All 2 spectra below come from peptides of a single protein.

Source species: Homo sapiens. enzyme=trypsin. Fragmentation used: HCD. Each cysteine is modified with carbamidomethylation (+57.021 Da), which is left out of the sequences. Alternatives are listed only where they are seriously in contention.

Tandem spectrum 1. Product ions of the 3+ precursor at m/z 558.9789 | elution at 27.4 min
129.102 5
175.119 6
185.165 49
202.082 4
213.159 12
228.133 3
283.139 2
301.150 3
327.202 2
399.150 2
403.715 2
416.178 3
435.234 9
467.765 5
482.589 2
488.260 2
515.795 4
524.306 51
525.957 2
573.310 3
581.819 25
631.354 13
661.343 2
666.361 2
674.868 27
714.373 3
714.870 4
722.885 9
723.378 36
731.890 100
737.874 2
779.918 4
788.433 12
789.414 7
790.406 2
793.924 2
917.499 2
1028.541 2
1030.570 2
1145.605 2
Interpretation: VINSVDIKQSRPYR
Match probability: 99%
Peak labels:
y12^2	731.890
y8^2	524.306
a2	185.165
y12-NH3^2	723.378
y11^2	674.868
y9^2	581.819
y10^2	631.354
b2	213.159
y13^2	788.433
y3	435.234
y12-H2O^2	722.885
y1	175.119
y7^2	467.765
y8-NH3^2	515.795
y13-NH3^2	779.918
int. NS	202.082
int. IN	228.133
y9-NH3^2	573.310
int. NSVD	416.178
int. NSV	301.150
y5-NH3	661.343
y12^3	488.260
b3	327.202
y7-NH3	917.499
int. NSV-H2O	283.139
y11-NH3^2	666.361
y9-NH3	1145.605
y6^2	403.715
y13^3	525.957
y8-NH3	1030.570

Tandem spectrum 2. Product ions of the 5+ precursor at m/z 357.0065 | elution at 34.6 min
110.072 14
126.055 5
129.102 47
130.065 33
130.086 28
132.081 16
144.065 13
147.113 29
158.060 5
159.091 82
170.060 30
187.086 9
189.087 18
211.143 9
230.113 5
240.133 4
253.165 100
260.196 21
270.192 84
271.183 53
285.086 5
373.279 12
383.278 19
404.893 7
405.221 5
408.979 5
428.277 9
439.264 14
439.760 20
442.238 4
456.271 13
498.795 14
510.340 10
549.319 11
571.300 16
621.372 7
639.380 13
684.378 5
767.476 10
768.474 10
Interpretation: LRIWDTTQKEHLLK
Match probability: 99%
Peak labels:
b2-NH3	253.165
b2	270.192
Imm-W	159.091
y1-H2O	129.102
y1	147.113
y1-NH3	130.086
y2	260.196
y7-NH3^2	439.760
b3	383.278
int. RIWD	571.300
y8^2	498.795
Imm-H	110.072
y7-H2O^2	439.264
int. RIW	456.271
y5	639.380
y3	373.279
y9^2	549.319
y4	510.340
y6	767.476
y5-H2O	621.372
y10^3	404.893
int. TQ	230.113
b5	684.378

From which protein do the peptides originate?
WD repeat-containing protein 1 (WDR1, O75083).

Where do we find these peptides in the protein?
LRIWDTTQKEHLLK (82-95), VINSVDIKQSRPYR (148-161).

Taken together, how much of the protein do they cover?
Sequence coverage is 5% (28 of 606 residues).